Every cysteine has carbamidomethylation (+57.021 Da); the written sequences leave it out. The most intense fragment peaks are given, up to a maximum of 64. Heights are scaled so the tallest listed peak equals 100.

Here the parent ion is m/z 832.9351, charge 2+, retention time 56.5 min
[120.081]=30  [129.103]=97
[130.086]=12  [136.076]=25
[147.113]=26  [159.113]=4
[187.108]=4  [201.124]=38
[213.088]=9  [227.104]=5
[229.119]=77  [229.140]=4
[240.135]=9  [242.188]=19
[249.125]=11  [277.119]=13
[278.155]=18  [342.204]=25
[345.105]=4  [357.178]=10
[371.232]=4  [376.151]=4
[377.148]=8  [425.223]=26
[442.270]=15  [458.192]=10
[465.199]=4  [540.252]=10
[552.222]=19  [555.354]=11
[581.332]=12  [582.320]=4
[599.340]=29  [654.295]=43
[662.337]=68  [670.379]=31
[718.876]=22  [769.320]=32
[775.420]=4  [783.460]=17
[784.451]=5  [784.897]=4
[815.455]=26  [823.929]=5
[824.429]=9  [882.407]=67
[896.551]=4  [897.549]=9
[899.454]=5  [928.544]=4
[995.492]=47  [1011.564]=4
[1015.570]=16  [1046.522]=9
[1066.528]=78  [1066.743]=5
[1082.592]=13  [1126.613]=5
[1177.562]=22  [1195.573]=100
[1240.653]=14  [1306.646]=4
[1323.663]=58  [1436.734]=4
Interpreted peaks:
- 147.113: y1 +K
- 278.155: y2 +M
- 425.223: y3 +F
- 540.252: y4 +D
- 654.295: y5 +N
- 769.320: y6 +D
- 882.407: y7 +L
- 995.492: y8 +I
- 1066.528: y9 +A
- 1195.573: y10 +E
- 1323.663: y11 +K
- 662.337: y11(2+)
- 1436.734: y12 +I
- 718.876: y12(2+)
- 775.420: y13(2+) +L
- 229.119: b2 +DL
- 342.204: b3 +I
- 599.340: b5 +KE
- 670.379: b6 +A
- 783.460: b7 +I
- 896.551: b8 +L
- 1011.564: b9 +D
- 1240.653: b11 +ND
- 129.103: y1-18
- 130.086: y1-17
- 1177.562: y10-18
- 1306.646: y11-17
- 581.332: b5-18
- 582.320: b5-17
- 201.124: a2
- 823.929: precursor-18(2+)
- 824.429: precursor-17(2+)
- 242.188: int IK
- 345.105: int DND
- 371.232: int IKE
- 377.148: int NDF
- 442.270: int IKEA
- 458.192: int LDND
- 120.081: Imm-F
First choice: DLIKEAILDNDFMK (0.99)
PTMs: none | Theoretical neutral mass: 1663.8491 Da | Error: +3.9 ppm | Share of listed intensity explained: 83% | Protein: cGMP-dependent protein kinase 1 (PRKG1, Q13976) | Location: 92-105 | Organism: Homo sapiens | Measured neutral mass: 1663.856 Da | Order not shown by the fragments: none

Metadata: Source organism: Homo sapiens. Proteins were cut into peptides with trypsin. Precursors were fragmented using HCD.